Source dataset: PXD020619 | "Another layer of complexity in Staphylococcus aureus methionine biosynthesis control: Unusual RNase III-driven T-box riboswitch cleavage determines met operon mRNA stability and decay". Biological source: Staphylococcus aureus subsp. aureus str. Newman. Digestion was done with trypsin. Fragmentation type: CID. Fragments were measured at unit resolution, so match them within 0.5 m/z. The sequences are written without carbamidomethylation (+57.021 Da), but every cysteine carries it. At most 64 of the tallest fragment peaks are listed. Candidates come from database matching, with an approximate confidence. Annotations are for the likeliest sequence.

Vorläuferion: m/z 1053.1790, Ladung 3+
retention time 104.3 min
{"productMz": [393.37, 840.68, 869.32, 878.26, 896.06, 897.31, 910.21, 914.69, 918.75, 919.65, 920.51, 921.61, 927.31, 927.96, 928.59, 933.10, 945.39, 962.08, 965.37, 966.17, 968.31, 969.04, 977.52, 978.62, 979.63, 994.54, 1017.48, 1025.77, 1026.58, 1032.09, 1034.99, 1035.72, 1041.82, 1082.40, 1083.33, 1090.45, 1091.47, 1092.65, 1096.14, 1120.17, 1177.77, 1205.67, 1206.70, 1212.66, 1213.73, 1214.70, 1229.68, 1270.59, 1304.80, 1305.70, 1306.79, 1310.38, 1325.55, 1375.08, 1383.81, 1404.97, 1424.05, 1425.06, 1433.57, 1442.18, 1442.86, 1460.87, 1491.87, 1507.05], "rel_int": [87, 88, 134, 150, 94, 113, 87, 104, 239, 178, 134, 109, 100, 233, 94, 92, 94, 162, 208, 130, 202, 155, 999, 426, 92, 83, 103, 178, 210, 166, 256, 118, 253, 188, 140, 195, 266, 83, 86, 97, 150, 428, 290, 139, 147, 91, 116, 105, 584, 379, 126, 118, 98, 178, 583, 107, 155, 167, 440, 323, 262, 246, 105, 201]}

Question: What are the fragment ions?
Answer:
y9: 977.52
y12: 1304.80
y11: 1205.67
y9 13C: 978.62
y12 13C: 1305.70
y29²⁺: 1442.18
y11 13C: 1206.70
b22²⁺: 1091.47
y14-H2O: 1442.86
y14: 1460.87
y20²⁺: 965.37
y10: 1090.45
b21-H2O²⁺: 1025.77
b18²⁺: 878.26
b11: 1229.68
y25²⁺: 1270.59
y3: 393.37

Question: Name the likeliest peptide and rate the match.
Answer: QFPTSGDHVLM(+15.99)GPGEGAGVVDIGDNQAVVFK
Conf.: very high, 98%

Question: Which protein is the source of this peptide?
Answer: Phosphoribosylformylglycinamidine synthase subunit PurL (purL, A6QFS7), residues 66 to 96.

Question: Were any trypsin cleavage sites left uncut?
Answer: No missed cleavages.

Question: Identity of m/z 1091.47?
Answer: m/z 1091.47, ion b22²⁺, the first 22 residues (QFPTSGDHVLMGPGEGAGVVDI), charge 2+.